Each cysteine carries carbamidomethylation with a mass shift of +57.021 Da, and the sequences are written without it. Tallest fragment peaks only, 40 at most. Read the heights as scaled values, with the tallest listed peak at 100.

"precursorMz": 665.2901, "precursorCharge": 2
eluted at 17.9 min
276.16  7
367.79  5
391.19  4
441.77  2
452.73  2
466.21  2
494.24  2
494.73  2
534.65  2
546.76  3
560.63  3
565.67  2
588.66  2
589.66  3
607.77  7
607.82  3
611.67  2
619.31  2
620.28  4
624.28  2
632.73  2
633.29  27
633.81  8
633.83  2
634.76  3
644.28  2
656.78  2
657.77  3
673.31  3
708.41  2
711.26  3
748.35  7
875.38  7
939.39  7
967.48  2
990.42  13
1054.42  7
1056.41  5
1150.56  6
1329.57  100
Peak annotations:
ion	m/z
y2	276.16
y3	391.19
y5	619.31
y6	748.35
y7(2+)	452.73
y9(2+)	607.77
b7	939.39
b8	1054.42
b8-CH4SO	990.42
prec-CH4SO(2+)	633.29
prec-NH3(2+)	656.78
prec	1329.57
Proposed peptides:
#1 DYM[Oxidation]RELDDTR, firm
PTMs: oxidation on M3 | Elemental formula: C53H84N16O22S | Calculated monoisotopic mass: 1328.5667 Da | Precursor mass error: -0.8 ppm | Neutral mass: 1328.566 Da

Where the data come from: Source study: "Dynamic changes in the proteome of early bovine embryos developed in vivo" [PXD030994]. Sample organism: Bos taurus. Proteolysis was carried out with trypsin. Analysis was carried out on timsTOF Pro.